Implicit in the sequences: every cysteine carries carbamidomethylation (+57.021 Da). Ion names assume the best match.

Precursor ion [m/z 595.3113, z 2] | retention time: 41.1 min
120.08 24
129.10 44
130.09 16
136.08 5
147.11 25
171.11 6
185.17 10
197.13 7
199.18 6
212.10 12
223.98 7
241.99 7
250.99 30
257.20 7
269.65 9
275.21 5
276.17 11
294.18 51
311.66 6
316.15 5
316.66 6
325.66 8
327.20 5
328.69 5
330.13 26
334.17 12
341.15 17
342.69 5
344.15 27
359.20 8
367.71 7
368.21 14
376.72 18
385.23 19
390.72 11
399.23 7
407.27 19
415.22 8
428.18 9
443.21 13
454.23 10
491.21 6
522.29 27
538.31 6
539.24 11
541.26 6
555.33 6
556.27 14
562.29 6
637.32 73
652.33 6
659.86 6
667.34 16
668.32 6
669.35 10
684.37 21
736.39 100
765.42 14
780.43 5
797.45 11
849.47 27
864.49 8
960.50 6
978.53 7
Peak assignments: 120.08 imm(F); 129.10 y1-H2O; 130.09 y1-NH3; 147.11 y1; 212.10 b2; 276.17 y2-H2O; 294.18 y2; 330.13 VDD internal; 341.15 b3; 344.15 DDL internal; 407.27 y3; 443.21 LVDD internal; 454.23 b4; 522.29 y4; 637.32 y5; 668.32 b6; 736.39 y6; 849.47 y7; 960.50 y8-H2O
Likeliest peptide: PNELVDDLFK
ID confidence: confident, 99%
Modifications: none
Matched intensity: 57%
Organism: Homo sapiens
Precursor neutral mass: 1188.608 Da

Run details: Source organism: Homo sapiens. Fragmentation was carried out by HCD.